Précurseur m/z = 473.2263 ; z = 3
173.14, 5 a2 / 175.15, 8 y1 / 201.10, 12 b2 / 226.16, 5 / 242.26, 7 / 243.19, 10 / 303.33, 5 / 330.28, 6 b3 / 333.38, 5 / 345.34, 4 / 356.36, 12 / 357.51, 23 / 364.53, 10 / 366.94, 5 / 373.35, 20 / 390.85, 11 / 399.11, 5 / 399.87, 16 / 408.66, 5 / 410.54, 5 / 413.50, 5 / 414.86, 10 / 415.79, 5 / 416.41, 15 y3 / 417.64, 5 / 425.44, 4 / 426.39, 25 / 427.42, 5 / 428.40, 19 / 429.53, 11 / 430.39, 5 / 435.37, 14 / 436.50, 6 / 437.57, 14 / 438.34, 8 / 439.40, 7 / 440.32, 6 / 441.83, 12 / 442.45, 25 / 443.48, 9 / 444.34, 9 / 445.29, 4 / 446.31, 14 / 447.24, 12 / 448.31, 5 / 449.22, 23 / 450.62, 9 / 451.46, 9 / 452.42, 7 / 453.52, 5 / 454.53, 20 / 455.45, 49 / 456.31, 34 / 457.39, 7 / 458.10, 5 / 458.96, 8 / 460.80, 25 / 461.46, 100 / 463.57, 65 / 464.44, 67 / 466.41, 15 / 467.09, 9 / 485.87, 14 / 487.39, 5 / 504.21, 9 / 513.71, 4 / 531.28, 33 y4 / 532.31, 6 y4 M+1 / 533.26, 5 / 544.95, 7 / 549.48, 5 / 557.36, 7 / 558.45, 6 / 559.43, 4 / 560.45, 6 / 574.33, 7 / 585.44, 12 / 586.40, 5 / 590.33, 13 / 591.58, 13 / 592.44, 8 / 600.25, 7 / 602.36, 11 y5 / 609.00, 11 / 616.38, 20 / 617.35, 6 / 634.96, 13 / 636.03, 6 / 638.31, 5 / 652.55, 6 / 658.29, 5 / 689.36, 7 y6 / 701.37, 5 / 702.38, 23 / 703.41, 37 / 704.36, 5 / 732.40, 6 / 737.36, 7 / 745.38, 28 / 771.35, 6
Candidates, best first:
1. EAEDRQSADLQR - 90%
Elemental formula: C55H92N20O24 | Monoisotopic mass: 1416.6593 Da | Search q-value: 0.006 | Precursor neutral mass: 1416.657 Da

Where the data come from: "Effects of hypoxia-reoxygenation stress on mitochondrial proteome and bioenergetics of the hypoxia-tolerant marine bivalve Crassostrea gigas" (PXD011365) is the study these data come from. Species sampled: Magallana gigas. Conditions of this sample: material: gill mitochondria; extract: phosphoprotein-enriched mitochondrial proteins. The proteins underwent trypsin digestion. MS2 resolution: low (0.5 m/z tolerance).